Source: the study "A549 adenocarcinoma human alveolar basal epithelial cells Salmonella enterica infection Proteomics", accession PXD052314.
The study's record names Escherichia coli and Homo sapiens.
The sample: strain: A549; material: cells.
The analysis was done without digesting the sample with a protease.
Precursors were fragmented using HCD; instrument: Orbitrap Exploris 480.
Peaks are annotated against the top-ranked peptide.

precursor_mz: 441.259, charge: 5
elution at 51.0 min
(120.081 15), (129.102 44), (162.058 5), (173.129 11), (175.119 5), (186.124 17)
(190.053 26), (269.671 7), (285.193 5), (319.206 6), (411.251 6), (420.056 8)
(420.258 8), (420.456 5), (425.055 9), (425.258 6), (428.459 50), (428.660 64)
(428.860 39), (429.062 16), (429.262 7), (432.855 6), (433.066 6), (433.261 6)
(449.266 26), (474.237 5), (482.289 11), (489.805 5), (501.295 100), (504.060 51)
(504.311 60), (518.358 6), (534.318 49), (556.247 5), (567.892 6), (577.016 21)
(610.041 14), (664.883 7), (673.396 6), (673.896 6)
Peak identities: y(1) 175.119; y(11)^3 411.251; y(12)^2 673.396; y(12)^3 449.266; y(13)^3 482.289; y(14)^3 501.295; y(15)^3 534.318; y(16)^3 577.016; y(17)^3 610.041; b(1) 190.053; b(4) 474.237; y(12)-NH3^2 664.883; a(1) 162.058; parent-CH4SO^5 428.459; GKV internal 285.193; imm(F) 120.081; parent-CH4SO^5+i 428.660; parent-CH4SO^5+2i 428.860; parent-CH4SO^5+3i 429.062; y(12)^2+i 673.896
Call: [Acetyl]-M[Oxidation]GKVKVGVNGFGRIGRLVTR
Est. probability: 0.90
Other candidates: none
Modified residues: acetylation on the N-terminus and oxidation on M1; Molecular formula: C96H168N32O25S; Explained intensity: 63%; Bond coverage: 9 of 19; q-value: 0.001; Protein's organism: Homo sapiens; Residues whose order the peaks leave open: G2-K3, G10-T19